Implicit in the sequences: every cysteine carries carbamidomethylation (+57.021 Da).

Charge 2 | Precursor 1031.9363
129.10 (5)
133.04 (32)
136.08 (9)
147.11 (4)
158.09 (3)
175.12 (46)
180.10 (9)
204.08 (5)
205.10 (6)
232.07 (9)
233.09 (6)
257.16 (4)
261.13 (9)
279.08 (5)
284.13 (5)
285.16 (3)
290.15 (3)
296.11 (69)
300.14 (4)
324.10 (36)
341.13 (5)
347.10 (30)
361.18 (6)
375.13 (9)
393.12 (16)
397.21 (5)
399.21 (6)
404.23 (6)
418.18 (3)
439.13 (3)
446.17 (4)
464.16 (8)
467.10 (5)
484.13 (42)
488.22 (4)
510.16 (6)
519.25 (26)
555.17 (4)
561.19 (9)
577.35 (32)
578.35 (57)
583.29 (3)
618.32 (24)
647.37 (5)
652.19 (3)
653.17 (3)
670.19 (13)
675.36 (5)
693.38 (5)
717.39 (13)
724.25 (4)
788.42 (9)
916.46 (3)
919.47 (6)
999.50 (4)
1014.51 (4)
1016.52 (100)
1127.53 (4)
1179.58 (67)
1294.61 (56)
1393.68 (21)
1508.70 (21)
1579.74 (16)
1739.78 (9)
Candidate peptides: {"CYCADVDYPMAVVGTADR": 0.99}
Modifications: only the fixed ones
Calculated mass: 2061.8594 Da
Mass error: -0.7 ppm
Share of listed intensity explained: 74%
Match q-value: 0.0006
Neutral mass: 2061.858 Da
Order not fixed by the main ion series: C1-Y2, G14-T15
Matched peaks:
129.10 (5) = ?
133.04 (32) = a1
136.08 (9) = Imm-Y
147.11 (4) = ?
158.09 (3) = y1-NH3
175.12 (46) = y1
180.10 (9) = ?
204.08 (5) = int. CA-CO
205.10 (6) = ?
232.07 (9) = int. CA
233.09 (6) = ?
257.16 (4) = ?
261.13 (9) = ?
279.08 (5) = ?
284.13 (5) = ?
285.16 (3) = ?
290.15 (3) = y2
296.11 (69) = a2
300.14 (4) = int. PMA
324.10 (36) = b2
341.13 (5) = ?
347.10 (30) = int. CAD
361.18 (6) = y3
375.13 (9) = ?
393.12 (16) = ?
397.21 (5) = ?
399.21 (6) = int. PMAV
404.23 (6) = ?
418.18 (3) = ?
439.13 (3) = ?
446.17 (4) = int. CADV
464.16 (8) = ?
467.10 (5) = ?
484.13 (42) = b3
488.22 (4) = ?
510.16 (6) = int. YCAD
519.25 (26) = y5
555.17 (4) = b4
561.19 (9) = ?
577.35 (32) = ?
578.35 (57) = ?
583.29 (3) = ?
618.32 (24) = y6
647.37 (5) = ?
652.19 (3) = b5-H2O
653.17 (3) = ?
670.19 (13) = b5
675.36 (5) = ?
693.38 (5) = ?
717.39 (13) = y7
724.25 (4) = ?
788.42 (9) = y8
916.46 (3) = ?
919.47 (6) = y9
999.50 (4) = y10-NH3
1014.51 (4) = ?
1016.52 (100) = y10
1127.53 (4) = ?
1179.58 (67) = y11
1294.61 (56) = y12
1393.68 (21) = y13
1508.70 (21) = y14
1579.74 (16) = y15
1739.78 (9) = y16

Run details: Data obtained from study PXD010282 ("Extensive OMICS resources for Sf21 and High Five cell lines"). Species in the dataset: Spodoptera frugiperda and Trichoplusia ni. Sample details: strain: Sf21; material: cells; extract: tryptic peptides, high pH reversed-phase prefractionated; method: MaxQuant Andromeda peak list, HCD FTMS. Proteins were subjected to digestion with trypsin. Multiply charged fragments may be listed at their singly charged m/z, since the data were charge-deconvoluted.